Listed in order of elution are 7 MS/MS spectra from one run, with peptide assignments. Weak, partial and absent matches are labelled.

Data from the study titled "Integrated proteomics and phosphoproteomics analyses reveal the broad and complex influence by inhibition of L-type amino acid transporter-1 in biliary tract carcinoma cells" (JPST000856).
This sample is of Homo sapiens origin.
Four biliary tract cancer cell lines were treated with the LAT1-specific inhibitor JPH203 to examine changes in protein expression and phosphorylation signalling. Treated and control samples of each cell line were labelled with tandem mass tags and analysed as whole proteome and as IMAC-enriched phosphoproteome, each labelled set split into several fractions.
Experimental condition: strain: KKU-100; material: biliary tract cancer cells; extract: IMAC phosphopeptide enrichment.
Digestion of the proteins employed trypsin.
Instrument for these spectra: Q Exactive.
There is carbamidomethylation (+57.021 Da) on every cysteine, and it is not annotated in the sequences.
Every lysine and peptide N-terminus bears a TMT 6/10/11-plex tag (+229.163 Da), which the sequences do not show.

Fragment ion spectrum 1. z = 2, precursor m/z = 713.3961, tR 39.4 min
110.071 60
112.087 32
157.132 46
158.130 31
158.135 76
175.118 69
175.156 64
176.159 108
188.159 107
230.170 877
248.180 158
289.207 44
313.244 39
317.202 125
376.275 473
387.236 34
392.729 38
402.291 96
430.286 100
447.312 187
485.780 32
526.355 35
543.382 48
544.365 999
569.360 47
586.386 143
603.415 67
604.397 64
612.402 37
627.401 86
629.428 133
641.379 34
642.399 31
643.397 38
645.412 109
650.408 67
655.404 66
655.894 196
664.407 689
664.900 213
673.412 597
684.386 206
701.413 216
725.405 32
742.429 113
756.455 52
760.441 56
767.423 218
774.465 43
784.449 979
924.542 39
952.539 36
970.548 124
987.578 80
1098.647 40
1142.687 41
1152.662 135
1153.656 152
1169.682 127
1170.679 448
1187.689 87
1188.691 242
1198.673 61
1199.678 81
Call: SIRDT[Phospho]PAK [very strong]
Residues the ladder does not order: none
Ions assigned:
m/z 376.28: y1
m/z 447.31: y2
m/z 544.37: y3
m/z 317.20: b1
m/z 430.29: b2
m/z 586.39: b3
m/z 701.41: b4
m/z 526.36: y3-18
m/z 627.40: y4-98
m/z 742.43: y5-98
m/z 569.36: b3-17
m/z 684.39: b4-17
m/z 784.45: b5-98
m/z 392.73: b5-98^2+
m/z 952.54: b7-98
m/z 289.21: a1
m/z 402.29: a2
m/z 664.41: prec-98^2+
m/z 112.09: R-17 immonium
m/z 230.17: whole tag

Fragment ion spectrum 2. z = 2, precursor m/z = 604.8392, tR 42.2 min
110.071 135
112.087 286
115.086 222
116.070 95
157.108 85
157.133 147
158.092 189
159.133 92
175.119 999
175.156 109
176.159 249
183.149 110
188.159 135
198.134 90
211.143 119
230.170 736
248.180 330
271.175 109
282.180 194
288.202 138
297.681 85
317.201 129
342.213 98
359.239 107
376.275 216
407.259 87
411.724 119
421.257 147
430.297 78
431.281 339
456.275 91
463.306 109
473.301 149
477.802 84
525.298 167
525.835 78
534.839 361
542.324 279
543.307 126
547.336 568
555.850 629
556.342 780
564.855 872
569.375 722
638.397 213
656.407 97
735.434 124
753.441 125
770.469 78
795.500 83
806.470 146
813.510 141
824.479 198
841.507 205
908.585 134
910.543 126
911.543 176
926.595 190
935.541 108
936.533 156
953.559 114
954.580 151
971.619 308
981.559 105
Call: SRS[Phospho]PLAIR [very strong]
Residues the ladder does not order: P4-L5
Ions assigned:
m/z 175.12: y1
m/z 288.20: y2
m/z 359.24: y3
m/z 569.38: y5
m/z 317.20: b1
m/z 473.30: b2
m/z 157.11: y1-18
m/z 158.09: y1-17
m/z 271.18: y2-17
m/z 342.21: y3-17
m/z 638.40: y6-98
m/z 456.28: b2-17
m/z 542.32: b3-98
m/z 555.85: prec-98^2+
m/z 282.18: internal-PLA
m/z 112.09: R-17 immonium
m/z 230.17: whole tag

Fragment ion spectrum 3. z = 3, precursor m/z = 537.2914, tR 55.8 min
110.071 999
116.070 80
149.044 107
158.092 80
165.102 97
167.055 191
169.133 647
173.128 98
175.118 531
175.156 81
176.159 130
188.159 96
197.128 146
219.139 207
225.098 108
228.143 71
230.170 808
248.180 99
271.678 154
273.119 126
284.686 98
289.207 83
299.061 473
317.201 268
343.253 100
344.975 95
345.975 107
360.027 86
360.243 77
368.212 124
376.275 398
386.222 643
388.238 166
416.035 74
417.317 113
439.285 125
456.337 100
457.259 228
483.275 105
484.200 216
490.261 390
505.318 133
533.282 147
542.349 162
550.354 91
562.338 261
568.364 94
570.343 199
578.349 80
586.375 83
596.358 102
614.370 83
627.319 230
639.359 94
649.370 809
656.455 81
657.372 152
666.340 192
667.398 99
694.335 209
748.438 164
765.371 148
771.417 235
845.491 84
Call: SS[Phospho]PLAPVSGEK [very strong]
Residues the ladder does not order: P3-L4
Ions assigned:
m/z 376.28: y1
m/z 505.32: y2
m/z 562.34: y3
m/z 649.37: y4
m/z 748.44: y5
m/z 845.49: y6
m/z 317.20: b1
m/z 484.20: b2
m/z 694.34: b4
m/z 765.37: b5
m/z 386.22: b2-98
m/z 483.28: b3-98
m/z 596.36: b4-98
m/z 667.40: b5-98
m/z 289.21: a1
m/z 666.34: a4
m/z 230.17: whole tag

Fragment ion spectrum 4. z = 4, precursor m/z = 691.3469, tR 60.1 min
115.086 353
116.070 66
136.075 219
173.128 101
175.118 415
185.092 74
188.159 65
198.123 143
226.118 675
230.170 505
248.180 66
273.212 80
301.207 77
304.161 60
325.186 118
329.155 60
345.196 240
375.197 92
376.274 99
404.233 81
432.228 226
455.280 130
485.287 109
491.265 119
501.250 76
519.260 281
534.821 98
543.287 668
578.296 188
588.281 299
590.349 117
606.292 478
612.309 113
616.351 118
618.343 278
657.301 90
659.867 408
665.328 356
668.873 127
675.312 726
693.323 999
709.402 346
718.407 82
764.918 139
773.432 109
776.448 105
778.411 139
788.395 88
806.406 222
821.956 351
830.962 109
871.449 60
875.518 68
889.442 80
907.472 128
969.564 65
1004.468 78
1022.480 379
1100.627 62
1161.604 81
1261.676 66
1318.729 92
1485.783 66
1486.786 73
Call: DSSSSLTDPQVSYVKS[Phospho]PAAER [very strong]
Residues the ladder does not order: T7-D8, P9-S16, P17-A18
Ions assigned:
m/z 175.12: y1
m/z 304.16: y2
m/z 375.20: y3
m/z 543.29: y5
m/z 345.20: b1
m/z 432.23: b2
m/z 519.26: b3
m/z 606.29: b4
m/z 693.32: b5
m/z 806.41: b6
m/z 1022.48: b8
m/z 612.31: y6-98
m/z 969.56: y7-98
m/z 485.29: y7-98^2+
m/z 534.82: y8-98^2+
m/z 616.35: y9-98^2+
m/z 1318.73: y10-98
m/z 659.87: y10-98^2+
m/z 709.40: y11-98^2+
m/z 773.43: y12-98^2+
m/z 821.96: y13-98^2+
m/z 501.25: b3-18
m/z 588.28: b4-18
m/z 675.31: b5-18
m/z 788.40: b6-18
m/z 889.44: b7-18
m/z 1004.47: b8-18
m/z 404.23: a2
m/z 491.27: a3
m/z 578.30: a4
m/z 665.33: a5
m/z 778.41: a6
m/z 198.12: internal-PQ-28
m/z 226.12: internal-PQ
m/z 325.19: internal-PQV
m/z 136.08: Y immonium
m/z 230.17: whole tag

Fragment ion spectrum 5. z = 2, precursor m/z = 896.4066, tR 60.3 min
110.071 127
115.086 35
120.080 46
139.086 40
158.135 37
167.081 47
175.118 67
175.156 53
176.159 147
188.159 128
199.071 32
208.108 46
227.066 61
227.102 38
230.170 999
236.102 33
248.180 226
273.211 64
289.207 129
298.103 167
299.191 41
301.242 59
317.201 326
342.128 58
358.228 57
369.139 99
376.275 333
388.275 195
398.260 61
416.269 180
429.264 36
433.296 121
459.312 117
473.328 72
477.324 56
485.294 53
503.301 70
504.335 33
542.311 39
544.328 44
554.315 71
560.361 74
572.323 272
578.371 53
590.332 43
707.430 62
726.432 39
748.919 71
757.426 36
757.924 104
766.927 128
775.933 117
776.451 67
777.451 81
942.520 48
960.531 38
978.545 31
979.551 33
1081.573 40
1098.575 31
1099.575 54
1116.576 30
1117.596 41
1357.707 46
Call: SVSSPS[Phospho]S[Phospho]FTM[Oxidation]K [very weak]; else SVSSPSS[Phospho]FT[Phospho]M[Oxidation]K [very weak]; else SVSSPS[Phospho]SFT[Phospho]M[Oxidation]K [very weak]; else SVSS[Phospho]PSS[Phospho]FTM[Oxidation]K [very weak]
Ions assigned (best match):
m/z 376.28: y1
m/z 317.20: b1
m/z 416.27: b2
m/z 503.30: b3
m/z 590.33: b4
m/z 459.31: y2-64
m/z 560.36: y3-64
m/z 707.43: y4-64
m/z 398.26: b2-18
m/z 485.29: b3-18
m/z 572.32: b4-18
m/z 289.21: a1
m/z 388.28: a2
m/z 120.08: F immonium
m/z 230.17: whole tag

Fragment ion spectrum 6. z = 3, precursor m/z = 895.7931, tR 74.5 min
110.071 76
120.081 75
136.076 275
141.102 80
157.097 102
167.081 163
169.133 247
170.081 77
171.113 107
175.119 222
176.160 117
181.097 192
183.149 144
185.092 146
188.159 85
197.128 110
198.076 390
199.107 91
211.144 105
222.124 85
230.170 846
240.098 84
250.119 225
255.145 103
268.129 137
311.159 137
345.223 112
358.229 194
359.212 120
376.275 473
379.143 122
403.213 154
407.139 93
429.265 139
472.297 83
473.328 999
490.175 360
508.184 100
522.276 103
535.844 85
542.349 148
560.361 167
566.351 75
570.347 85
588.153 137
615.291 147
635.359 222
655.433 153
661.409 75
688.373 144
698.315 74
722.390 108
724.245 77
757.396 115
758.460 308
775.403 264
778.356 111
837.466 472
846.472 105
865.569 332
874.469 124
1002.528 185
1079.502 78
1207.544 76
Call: ELSESVQQQST[Phospho]PVPLIS[Phospho]PK [moderate]; else ELSESVQQQS[Phospho]TPVPLIS[Phospho]PK [very weak]
Ions assigned (best match):
m/z 376.28: y1
m/z 473.33: y2
m/z 359.21: b1
m/z 472.30: b2
m/z 688.37: b4
m/z 775.40: b5
m/z 874.47: b6
m/z 1002.53: b7
m/z 542.35: y3-98
m/z 655.43: y4-98
m/z 865.57: y6-98
m/z 757.40: b5-18
m/z 846.47: a6
m/z 230.17: whole tag

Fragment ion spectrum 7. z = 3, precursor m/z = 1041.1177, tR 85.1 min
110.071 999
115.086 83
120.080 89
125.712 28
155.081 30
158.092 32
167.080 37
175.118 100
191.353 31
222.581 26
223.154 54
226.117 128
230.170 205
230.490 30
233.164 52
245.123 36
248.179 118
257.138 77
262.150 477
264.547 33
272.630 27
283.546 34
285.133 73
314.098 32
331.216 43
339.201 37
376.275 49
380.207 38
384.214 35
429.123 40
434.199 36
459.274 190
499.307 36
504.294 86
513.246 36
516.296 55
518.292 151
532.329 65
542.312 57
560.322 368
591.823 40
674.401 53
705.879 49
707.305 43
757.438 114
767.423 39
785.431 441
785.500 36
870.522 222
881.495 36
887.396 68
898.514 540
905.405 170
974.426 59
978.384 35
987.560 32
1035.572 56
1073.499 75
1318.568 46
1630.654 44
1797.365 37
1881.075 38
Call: TQTPQLHFLDT[Phospho]DDEVS[Phospho]PTSWGDSR [very strong]
Residues the ladder does not order: P4-Q5, L9-D10, T11-S16, P17-T18, S19-W20, G21-D22
Ions assigned:
m/z 175.12: y1
m/z 262.15: y2
m/z 434.20: y4
m/z 707.31: y6
m/z 905.41: y8
m/z 331.22: b1
m/z 459.27: b2
m/z 560.32: b3
m/z 785.43: b5
m/z 898.51: b6
m/z 1035.57: b7
m/z 518.29: b7^2+
m/z 591.82: b8^2+
m/z 705.88: b10^2+
m/z 158.09: y1-17
m/z 245.12: y2-17
m/z 887.40: y8-18
m/z 974.43: y9-98
m/z 1073.50: y10-98
m/z 542.31: b3-18
m/z 767.42: b5-18
m/z 881.50: b6-17
m/z 532.33: a3
m/z 757.44: a5
m/z 870.52: a6
m/z 226.12: internal-PQ
m/z 257.14: internal-HF-28
m/z 285.13: internal-HF
m/z 339.20: internal-PQL
m/z 513.25: internal-HFLD
m/z 110.07: H immonium
m/z 120.08: F immonium
m/z 230.17: whole tag